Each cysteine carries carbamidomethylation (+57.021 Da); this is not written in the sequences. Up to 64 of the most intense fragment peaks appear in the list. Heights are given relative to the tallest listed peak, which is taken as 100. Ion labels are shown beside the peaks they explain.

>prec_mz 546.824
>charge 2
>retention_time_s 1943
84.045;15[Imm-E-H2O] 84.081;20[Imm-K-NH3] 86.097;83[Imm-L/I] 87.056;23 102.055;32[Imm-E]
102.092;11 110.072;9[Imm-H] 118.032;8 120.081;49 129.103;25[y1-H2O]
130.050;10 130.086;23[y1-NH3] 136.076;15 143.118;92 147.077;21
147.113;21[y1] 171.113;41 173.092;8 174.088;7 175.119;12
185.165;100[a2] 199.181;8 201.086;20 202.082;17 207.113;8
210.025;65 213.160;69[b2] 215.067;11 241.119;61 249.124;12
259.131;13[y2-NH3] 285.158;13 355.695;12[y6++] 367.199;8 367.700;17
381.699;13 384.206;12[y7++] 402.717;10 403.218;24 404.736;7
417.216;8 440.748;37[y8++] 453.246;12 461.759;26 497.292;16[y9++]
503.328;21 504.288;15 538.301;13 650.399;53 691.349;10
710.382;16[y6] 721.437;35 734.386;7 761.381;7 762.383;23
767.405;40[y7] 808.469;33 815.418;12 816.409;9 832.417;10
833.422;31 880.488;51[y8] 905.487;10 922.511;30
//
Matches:
#1 VLLGPHISEK, probability 75%
Observed mass: 1091.633 Da

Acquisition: Digestion was done with trypsin. Spectra were acquired by HCD fragmentation; the instrument was Q Exactive HF-X.